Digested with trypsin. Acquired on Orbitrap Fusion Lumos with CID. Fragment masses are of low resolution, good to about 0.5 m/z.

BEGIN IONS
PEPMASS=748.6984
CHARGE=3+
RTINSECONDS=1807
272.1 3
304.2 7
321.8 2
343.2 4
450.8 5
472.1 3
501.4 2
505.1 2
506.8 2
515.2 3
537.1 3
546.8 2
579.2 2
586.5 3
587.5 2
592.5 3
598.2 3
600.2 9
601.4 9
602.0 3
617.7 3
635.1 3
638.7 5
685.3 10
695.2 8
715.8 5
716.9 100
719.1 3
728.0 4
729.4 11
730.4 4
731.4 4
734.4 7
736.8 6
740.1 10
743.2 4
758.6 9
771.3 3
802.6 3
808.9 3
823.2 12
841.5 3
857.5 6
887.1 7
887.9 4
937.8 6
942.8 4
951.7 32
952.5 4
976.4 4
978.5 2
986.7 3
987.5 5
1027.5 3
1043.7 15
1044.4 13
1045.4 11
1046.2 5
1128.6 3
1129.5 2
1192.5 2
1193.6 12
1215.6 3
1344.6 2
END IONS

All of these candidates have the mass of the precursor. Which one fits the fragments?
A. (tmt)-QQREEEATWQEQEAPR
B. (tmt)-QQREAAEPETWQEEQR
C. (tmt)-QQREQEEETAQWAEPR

A, namely (tmt)-QQREEEATWQEQEAPR.

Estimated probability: 0.99
Matched peaks: 272.1 is y2, 343.2 is y3, 600.2 is y5, 685.3 is b9-H2O^2, 729.4 is y6, 730.4 is y6+i, 758.6 is b10^2, 823.2 is b11^2, 857.5 is y7, 887.1 is b12^2, 951.7 is b13^2, 1043.7 is y8, 1215.6 is y10, 1344.6 is y11